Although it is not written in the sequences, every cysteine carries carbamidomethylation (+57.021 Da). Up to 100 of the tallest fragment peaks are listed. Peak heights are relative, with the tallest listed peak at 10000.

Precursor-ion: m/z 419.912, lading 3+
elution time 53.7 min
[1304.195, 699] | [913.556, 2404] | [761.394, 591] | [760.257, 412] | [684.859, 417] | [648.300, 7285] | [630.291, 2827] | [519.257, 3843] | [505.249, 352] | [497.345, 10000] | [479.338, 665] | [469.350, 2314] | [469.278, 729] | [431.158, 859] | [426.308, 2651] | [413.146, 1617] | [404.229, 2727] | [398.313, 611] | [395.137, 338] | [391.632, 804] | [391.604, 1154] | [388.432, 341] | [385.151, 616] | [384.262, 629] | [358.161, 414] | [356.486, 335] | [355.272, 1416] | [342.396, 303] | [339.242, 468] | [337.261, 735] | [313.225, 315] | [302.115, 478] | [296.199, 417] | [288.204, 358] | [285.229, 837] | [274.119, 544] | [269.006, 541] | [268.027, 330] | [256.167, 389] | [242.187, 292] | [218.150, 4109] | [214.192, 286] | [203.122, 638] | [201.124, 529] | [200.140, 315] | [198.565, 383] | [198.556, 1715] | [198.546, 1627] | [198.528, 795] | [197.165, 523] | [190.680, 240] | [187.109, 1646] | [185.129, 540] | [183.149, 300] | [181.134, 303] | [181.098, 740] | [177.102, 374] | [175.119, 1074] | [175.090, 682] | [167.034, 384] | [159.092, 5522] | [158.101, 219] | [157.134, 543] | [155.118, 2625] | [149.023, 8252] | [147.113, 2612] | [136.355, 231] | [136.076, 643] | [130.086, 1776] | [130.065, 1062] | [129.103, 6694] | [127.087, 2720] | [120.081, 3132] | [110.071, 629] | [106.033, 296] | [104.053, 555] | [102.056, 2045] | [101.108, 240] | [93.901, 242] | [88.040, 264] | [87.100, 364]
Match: KLLAAIEDWAK
Confidence: 99%
Monoisotopic mass: 1256.7129 Da; Intensity explained: 59%; Backbone bonds with an ion: 9 of 10; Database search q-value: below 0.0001; Measured neutral mass: 1256.714 Da; Residues the ladder does not order: K1-L2
Ion assignments: imm D (88.040) | a1 (101.108) | imm E (102.056) | y1-H2O (129.103) | y1-NH3 (130.086) | y1 (147.113) | internal LA-CO (157.134) | imm W (159.092) | internal LA (185.129) | y2-H2O (200.140) | y2-NH3 (201.124) | a2 (214.192) | y2 (218.150) | b2 (242.187) | internal LAA (256.167) | internal DW-CO (274.119) | internal DW (302.115) | b3-H2O (337.261) | b3 (355.272) | internal IED (358.161) | a4 (398.313) | y3 (404.229) | internal EDW-H2O (413.146) | b4 (426.308) | internal EDW (431.158) | a5 (469.350) | b5-H2O (479.338) | b5 (497.345) | y4 (519.257) | y5-H2O (630.291) | y5 (648.300)

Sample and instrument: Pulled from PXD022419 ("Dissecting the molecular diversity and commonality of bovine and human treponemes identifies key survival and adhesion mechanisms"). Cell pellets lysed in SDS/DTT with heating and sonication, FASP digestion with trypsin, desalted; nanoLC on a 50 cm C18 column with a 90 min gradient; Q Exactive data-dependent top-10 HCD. Enzymatic digestion was performed using trypsin. Acquisition was done on Q Exactive.